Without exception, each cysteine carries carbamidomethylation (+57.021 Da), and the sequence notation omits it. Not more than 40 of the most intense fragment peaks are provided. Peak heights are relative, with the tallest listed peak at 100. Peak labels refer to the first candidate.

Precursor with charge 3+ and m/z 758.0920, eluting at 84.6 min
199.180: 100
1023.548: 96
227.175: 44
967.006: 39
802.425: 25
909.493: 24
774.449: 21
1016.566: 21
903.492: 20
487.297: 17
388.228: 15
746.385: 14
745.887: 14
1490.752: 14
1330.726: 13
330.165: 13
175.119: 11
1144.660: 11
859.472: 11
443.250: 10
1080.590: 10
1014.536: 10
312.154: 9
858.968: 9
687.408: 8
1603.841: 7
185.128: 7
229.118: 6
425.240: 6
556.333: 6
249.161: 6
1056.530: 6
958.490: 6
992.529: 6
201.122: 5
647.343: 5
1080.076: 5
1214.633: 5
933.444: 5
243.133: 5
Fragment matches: y1 = 175.12 | a2 = 199.18 | int(SI) = 201.12 | b2 = 227.18 | int(LD) = 229.12 | int(LE) = 243.13 | int(LDT-H2O) = 312.15 | int(LDT) = 330.17 | y4 = 388.23 | int(ILDT) = 443.25 | y5 = 487.30 | b5 = 556.33 | y7 = 687.41 | y14²⁺ = 745.89 | y14²⁺ iso1 = 746.39 | y8 = 774.45 | y15²⁺ = 802.43 | y16²⁺ = 858.97 | y16²⁺ iso1 = 859.47 | y9 = 903.49 | y17²⁺ = 909.49 | y18-NH3²⁺ = 958.49 | y18²⁺ = 967.01 | y19-H2O²⁺ = 1014.54 | y10 = 1016.57 | y19²⁺ = 1023.55 | y20²⁺ = 1080.08 | y11 = 1144.66 | y13 = 1330.73 | y14 = 1490.75 | y15 = 1603.84
Interpretation: LILDTILCGEKLESSIVGGVR
Reliability: very strong, 99%
Next best: -
Modified residues: only the fixed ones | Elemental formula: C99H174N26O32S | Calculated monoisotopic mass: 2271.2508 Da | Bonds covered: 16 of 20 | Observed mass: 2271.254 Da | Residues whose order the peaks leave open: G9-E10, S15-I16, G18-V20

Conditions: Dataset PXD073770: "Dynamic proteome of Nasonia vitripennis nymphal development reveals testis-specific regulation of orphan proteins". Taxonomy: Nasonia vitripennis. Protease for the digest: trypsin. Source instrument: Q Exactive HF.